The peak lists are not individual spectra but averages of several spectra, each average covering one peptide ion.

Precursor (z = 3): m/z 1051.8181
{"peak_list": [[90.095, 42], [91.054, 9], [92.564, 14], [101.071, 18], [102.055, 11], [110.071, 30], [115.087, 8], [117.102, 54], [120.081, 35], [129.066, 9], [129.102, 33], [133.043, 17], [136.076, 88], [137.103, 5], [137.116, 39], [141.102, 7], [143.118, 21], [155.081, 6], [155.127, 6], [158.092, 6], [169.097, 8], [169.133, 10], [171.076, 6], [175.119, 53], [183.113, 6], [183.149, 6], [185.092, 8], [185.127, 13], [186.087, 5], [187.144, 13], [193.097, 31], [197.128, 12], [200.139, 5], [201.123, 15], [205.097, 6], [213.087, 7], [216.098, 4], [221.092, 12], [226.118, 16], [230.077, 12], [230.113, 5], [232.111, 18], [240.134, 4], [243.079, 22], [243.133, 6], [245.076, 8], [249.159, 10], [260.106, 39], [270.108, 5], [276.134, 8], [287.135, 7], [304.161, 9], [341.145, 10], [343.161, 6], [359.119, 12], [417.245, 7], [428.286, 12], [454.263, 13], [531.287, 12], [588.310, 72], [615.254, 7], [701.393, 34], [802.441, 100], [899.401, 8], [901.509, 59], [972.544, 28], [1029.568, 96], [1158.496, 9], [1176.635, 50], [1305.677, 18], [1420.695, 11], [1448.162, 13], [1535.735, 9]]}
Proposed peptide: VC[Carbamidomethyl]PQDRLC[Carbamidomethyl]EGSCTLNDEFGAVTIGNIER
Confidence: 0.99
Not ruled out: none close
PTMs: carbamidomethylation on C2 and carbamidomethylation on C8 | Chemical formula: C129H209N39O47S3 | Protein match: Glutamate synthase [NADPH] small chain (gltD, P09832) | Order not fixed by the main ion series: V1-C2, P3-E9, G10-N15
Fragment ions: 175.119 y1+ | 304.161 y2+ | 417.245 y3+ | 531.287 y4+ | 588.310 y5+ | 701.393 y6+ | 802.441 y7+ | 901.509 y8+ | 972.544 y9+ | 1029.568 y10+ | 1176.635 y11+ | 1305.677 y12+ | 1420.695 y13+ | 260.106 b2+ | 1158.496 b9+ | 158.092 y1-NH3+ | 287.135 y2-NH3+ | 232.111 a2+ | 129.066 GA internal | 183.113 VT-H2O internal | 201.123 VT internal | 205.097 FG internal | 226.118 PQ internal | 230.077 ND internal | 243.133 IE internal | 245.076 DE internal | 276.134 FGA internal | 341.145 PQD internal | 343.161 LND internal | 359.119 NDE internal | 101.071 imm Q | 102.055 imm E | 120.081 imm F | 133.043 imm C(cam)

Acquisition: The sample was sourced from Escherichia coli. The peptide ions were fragmented by HCD.